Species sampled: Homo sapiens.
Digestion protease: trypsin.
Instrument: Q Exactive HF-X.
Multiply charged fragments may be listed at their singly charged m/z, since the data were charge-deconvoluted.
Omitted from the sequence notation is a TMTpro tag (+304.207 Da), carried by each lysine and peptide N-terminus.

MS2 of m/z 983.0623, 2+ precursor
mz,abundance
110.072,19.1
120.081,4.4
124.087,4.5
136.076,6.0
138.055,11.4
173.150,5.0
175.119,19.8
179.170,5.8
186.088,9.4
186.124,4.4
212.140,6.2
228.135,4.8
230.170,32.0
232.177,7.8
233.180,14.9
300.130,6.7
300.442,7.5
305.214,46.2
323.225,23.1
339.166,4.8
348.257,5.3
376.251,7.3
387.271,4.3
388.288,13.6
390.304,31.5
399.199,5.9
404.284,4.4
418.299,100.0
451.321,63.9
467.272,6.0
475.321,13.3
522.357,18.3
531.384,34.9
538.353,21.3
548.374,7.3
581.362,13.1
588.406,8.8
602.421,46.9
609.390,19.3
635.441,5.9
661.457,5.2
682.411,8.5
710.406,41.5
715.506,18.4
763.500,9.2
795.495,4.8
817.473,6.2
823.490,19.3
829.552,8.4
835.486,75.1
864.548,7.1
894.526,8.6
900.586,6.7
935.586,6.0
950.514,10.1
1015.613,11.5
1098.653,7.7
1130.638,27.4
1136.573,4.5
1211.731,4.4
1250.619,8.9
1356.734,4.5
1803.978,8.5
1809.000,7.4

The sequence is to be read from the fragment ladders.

Charge 2+ and m/z 983.0623 put the neutral mass of the precursor at 1964.110 Da.

y ladder as read from the C-terminus, with water plus a proton (19.018) as the base:
y1 451.321: +432.303 = K(+304.21)
y2 538.353: +87.032 = S
y3 609.390: +71.037 = A
y5 835.486: +226.096 = a gap consistent with E + P
y6 950.514: +115.028 = D
y8 1136.573: +186.059 = a gap consistent with A + D, or E + G
y9 1250.619: +114.046 = N
Remainder from the last y ion to MH+: 714.50 = residues not identified by this step

With a proton (1.007) as the starting point, the b ladder from the N-terminus reads:
b1 418.299: +417.292 = L/I with the terminal +304.21
b2 531.384: +113.085 = L/I
b3 602.421: +71.037 = A
b4 715.506: +113.085 = L/I
b5 829.552: +114.046 = N
b6 900.586: +71.034 = A
b7 1015.613: +115.027 = tentatively D
b8 1130.638: +115.025 = D
b10 1356.734: +226.096 = a gap consistent with E + P
The whole peptide (MH+ - H2O) lies 590.37 above the last b ion, matching residues not identified by this step

So far the sequence reads LLALNA[115.027]D[226.096]ASK, with masses in place of the unread parts. L is written for L/I.

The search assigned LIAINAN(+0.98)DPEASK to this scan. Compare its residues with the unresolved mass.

N(+0.98) accounts for the 115.027 gap (calc. 115.027).
PE accounts for the 226.096 gap (calc. 226.095).
Its calculated mass is 1964.108 Da, and the precursor gives 1964.110.

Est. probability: 0.99
Fragment annotation: 451.32 is y1+ +K; 538.35 is y2+ +S; 609.39 is y3+ +A; 835.49 is y5+ +PE; 950.51 is y6+ +D; 1136.57 is y8+ +AN(+0.98); 1250.62 is y9+ +N; 418.30 is b1+ +L; 531.38 is b2+ +I; 602.42 is b3+ +A; 715.51 is b4+ +I; 829.55 is b5+ +N; 900.59 is b6+ +A; 1015.61 is b7+ +N(+0.98); 1130.64 is b8+ +D; 1356.73 is b10+ +PE; 817.47 is y5-H2O+; 390.30 is a1+; 186.09 is NA internal; 228.14 is IN internal; 305.21 is cleaved tag